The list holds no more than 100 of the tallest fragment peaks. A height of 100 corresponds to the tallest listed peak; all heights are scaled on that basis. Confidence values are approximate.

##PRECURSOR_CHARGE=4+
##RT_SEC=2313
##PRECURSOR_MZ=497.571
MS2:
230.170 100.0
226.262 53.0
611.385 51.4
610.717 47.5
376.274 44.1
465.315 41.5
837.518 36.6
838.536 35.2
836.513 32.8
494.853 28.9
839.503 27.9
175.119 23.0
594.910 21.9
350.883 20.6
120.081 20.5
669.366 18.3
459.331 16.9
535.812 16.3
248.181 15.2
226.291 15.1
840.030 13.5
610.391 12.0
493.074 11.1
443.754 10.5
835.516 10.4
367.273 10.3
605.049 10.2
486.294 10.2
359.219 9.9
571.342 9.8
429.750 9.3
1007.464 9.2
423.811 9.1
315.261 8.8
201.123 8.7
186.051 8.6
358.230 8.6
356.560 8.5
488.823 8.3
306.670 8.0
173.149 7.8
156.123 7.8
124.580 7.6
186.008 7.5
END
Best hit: [TMT6plex]-ERNGLSLAALK[TMT6plex]K[TMT6plex]
Estimated confidence: high, 99%
Chemical formula: C80[13C]12H162N21[15N]3O23
Theoretical neutral mass: 1986.2558 Da
Matched intensity: 32%
Backbone bonds with an ion: 8 of 11
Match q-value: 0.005
Source protein: Histone H1.5 (H1-5, P16401)
Residues: 56-67
Neutral mass: 1986.255 Da
Stretches of unproven order: R2-L5
Marked peaks:
376.274  y1
367.273  y2(2+)
423.811  y3(2+)
459.331  y4(2+)
494.853  y5(2+)
594.910  y7(2+)
359.219  b1
443.754  b6(2+)
535.812  b8(2+)
306.670  b3-NH3(2+)
493.074  precursor-H2O(4+)
230.170  intact tag

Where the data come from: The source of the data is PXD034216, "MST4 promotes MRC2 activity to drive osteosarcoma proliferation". Species of origin: Homo sapiens. Sample details: strain: SaOS-2; material: osteosarcoma cells; tmt mix: MST4 overexpression and empty vector control, three replicates each. Proteolysis was carried out with trypsin. Setup: Orbitrap Fusion, HCD.